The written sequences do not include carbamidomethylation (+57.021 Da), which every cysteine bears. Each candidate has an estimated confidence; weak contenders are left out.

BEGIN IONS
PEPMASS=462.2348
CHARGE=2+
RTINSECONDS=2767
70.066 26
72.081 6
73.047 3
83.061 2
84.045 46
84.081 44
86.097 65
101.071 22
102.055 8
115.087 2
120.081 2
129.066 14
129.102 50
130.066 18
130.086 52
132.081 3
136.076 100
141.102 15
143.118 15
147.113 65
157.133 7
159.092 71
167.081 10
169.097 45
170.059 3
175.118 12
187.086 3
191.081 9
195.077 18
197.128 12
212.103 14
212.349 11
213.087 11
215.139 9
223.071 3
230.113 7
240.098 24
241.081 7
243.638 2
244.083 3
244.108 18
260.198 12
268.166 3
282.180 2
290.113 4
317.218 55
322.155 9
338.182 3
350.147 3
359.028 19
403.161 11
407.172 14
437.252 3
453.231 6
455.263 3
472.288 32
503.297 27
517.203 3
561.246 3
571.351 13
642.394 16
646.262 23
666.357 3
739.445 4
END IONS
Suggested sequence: QEYWGLK
Match probability: 0.99
Molecular formula: C44H62N10O12
Calculated mass: 922.4549 Da
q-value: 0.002
Neutral mass: 922.455 Da
Peak identities: 147.113 is y1; 260.198 is y2; 317.218 is y3; 503.297 is y4; 666.357 is y5; 129.102 is y1-H2O; 130.086 is y1-NH3; 243.638 is y4-NH3^2; 240.098 is b2-H2O; 241.081 is b2-NH3; 403.161 is b3-H2O; 646.262 is b5-H2O; 101.071 is a1; 230.113 is a2; 453.231 is p-H2O^2; 244.108 is int. WG; 322.155 is int. YW-CO; 350.147 is int. YW; 407.172 is int. YWG; 84.045 is immonium E-H2O; 84.081 is immonium K-NH3; 86.097 is immonium L/I; 102.055 is immonium E; 136.076 is immonium Y; 159.092 is immonium W

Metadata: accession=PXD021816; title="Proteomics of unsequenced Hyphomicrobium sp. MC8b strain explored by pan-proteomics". The sample was taken from Hyphomicrobium sp. MC8b. Conditions of this sample: strain: MC8b; material: cells; medium: mineral minimal medium; time: exponential phase; genome: PRJEB40967. The protease here was trypsin. The measurements were made on Q Exactive HF.